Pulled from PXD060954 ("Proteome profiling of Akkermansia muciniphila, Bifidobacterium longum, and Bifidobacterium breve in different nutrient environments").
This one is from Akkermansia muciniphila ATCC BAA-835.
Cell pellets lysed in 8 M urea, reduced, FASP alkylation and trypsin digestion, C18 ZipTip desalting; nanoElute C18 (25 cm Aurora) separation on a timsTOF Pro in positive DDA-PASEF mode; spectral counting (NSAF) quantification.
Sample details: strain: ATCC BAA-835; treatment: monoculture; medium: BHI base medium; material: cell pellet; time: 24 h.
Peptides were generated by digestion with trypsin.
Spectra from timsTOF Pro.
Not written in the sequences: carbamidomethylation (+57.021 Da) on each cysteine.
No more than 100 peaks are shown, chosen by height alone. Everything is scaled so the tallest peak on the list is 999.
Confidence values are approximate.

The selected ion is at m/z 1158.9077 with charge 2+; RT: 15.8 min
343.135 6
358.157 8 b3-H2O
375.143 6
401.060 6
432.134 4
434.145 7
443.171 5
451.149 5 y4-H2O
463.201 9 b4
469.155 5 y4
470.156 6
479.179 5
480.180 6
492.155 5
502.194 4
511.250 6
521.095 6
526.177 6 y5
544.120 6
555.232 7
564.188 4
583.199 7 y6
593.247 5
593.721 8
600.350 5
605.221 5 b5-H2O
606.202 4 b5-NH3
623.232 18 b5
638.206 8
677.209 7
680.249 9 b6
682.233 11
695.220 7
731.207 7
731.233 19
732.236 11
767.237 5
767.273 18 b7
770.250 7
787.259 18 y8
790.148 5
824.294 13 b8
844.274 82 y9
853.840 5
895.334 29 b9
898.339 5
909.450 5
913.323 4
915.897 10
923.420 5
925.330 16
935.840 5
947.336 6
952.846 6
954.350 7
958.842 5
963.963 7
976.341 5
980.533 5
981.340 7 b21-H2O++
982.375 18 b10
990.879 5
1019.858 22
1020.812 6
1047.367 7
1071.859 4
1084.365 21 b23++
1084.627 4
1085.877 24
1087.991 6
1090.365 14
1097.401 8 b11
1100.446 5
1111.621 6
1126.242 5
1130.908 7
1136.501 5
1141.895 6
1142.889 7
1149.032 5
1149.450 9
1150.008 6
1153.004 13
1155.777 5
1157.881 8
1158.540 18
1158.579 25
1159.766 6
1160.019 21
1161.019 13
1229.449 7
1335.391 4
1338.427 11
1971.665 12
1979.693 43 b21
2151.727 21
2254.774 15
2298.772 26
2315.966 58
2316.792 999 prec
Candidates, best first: {"KSCSCGSGASDMGGMGGM[Oxidation]GGMGMM": 0.40, "KSCSCGSGASDMGGMGGMGGM[Oxidation]GMM": 0.25, "KSCSCGSGASDMGGMGGMGGMGM[Oxidation]M": 0.15, "KSCSCGSGASDMGGMGGMGGMGMM[Oxidation]": 0.05}